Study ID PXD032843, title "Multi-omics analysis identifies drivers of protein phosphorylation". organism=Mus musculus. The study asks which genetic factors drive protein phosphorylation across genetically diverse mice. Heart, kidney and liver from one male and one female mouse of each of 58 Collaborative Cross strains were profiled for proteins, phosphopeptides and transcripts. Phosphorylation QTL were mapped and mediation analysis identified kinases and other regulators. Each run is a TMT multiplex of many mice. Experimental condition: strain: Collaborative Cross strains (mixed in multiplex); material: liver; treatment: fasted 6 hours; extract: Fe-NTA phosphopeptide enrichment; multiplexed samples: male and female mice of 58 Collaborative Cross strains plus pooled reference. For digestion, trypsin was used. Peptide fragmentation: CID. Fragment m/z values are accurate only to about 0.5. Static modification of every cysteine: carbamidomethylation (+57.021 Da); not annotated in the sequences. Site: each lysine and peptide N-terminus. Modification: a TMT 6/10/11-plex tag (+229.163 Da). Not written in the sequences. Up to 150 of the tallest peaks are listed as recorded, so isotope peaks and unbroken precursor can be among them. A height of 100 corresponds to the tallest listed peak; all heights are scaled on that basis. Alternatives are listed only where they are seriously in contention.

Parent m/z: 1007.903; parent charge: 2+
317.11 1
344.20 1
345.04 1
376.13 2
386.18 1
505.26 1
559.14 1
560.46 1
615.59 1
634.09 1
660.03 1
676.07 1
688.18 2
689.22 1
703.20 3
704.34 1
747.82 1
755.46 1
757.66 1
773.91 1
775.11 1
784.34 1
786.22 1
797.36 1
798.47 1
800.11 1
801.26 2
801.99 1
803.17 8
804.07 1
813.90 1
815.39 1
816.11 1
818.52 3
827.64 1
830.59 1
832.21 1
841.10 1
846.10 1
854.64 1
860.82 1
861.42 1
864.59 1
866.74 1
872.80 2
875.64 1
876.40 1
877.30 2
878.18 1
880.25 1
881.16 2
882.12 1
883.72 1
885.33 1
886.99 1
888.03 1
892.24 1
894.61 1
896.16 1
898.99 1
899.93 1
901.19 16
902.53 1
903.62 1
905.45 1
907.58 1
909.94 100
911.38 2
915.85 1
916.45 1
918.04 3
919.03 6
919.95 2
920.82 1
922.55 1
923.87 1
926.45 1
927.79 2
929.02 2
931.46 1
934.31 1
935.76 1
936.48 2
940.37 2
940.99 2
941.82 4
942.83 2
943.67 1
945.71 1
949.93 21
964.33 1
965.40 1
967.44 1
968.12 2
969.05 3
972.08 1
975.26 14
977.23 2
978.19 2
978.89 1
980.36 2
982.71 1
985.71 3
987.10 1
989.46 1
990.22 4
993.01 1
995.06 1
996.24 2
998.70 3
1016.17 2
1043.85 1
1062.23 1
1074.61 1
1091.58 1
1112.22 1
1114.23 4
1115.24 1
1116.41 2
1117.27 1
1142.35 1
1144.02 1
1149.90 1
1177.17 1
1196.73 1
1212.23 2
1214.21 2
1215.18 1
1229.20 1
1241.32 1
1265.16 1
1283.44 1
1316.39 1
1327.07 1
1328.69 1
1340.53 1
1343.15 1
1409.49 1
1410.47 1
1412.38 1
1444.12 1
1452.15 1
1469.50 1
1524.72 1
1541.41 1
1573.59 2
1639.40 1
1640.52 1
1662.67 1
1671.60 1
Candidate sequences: {"NSQEDS[Phospho]EDS[Phospho]EEK": 0.90}
Calculated mass: 2013.7859 Da; Share of listed intensity explained: 10%; Cleavages seen: 3 of 11; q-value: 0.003; Source protein: Nuclear ubiquitous casein and cyclin-dependent kinase substrate 1 (Nucks1, Q80XU3); Protein positions: 53-64; Species: Mus musculus; Measured neutral mass: 2013.791 Da
Annotation:
376.13 → y_1
801.26 → y_4
1212.23 → y_7
803.17 → b_5
1214.21 → b_8
703.20 → y_4-H3PO4
818.52 → y_5-H3PO4
1114.23 → y_7-H3PO4
998.70 → precursor-H2O 2+
704.34 → y_4-H3PO4 iso1
804.07 → b_5 iso1
1115.24 → y_7-H3PO4 iso1
1215.18 → b_8 iso1